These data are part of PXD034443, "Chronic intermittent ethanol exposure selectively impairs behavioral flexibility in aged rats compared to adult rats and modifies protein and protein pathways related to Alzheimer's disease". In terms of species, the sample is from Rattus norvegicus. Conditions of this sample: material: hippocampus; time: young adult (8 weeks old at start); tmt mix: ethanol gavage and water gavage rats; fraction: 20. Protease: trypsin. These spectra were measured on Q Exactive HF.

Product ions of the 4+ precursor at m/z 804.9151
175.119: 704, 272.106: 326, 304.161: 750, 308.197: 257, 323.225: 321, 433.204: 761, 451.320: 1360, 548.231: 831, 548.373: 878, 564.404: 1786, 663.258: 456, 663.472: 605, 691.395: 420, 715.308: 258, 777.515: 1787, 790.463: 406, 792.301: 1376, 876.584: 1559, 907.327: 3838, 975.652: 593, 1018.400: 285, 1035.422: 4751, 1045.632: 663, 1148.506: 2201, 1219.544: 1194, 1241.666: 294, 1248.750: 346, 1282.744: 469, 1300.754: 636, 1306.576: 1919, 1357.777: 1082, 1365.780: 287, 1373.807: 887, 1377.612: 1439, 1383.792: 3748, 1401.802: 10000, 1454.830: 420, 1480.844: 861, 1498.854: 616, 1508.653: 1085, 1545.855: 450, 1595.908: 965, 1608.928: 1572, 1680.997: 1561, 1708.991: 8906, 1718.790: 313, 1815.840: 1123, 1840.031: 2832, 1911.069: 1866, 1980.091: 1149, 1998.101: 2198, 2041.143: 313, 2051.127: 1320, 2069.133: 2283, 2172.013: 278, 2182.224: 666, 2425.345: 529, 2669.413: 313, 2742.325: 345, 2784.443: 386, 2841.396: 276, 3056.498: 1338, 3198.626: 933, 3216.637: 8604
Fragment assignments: [(175.119, "y1"), (304.161, "y2"), (433.204, "y3"), (548.231, "y4"), (663.258, "y5"), (792.301, "y6"), (907.327, "y7"), (2425.345, "b21"), (2669.413, "b23"), (2784.443, "b24"), (3216.637, "precursor")]
Candidate: AVSEVVRPASTPPIMASAIK(tmtpro)DEDDEER
Reliability: highly likely, 90%
Elemental formula: C130[13C]7H227N35[15N]2O49S
Calculated mass: 3215.6305 Da
Backbone bonds with an ion: 7 of 26
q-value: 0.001
Protein: SRC kinase signaling inhibitor 1 (Srcin1, Q9QXY2)
Protein's organism: Rattus norvegicus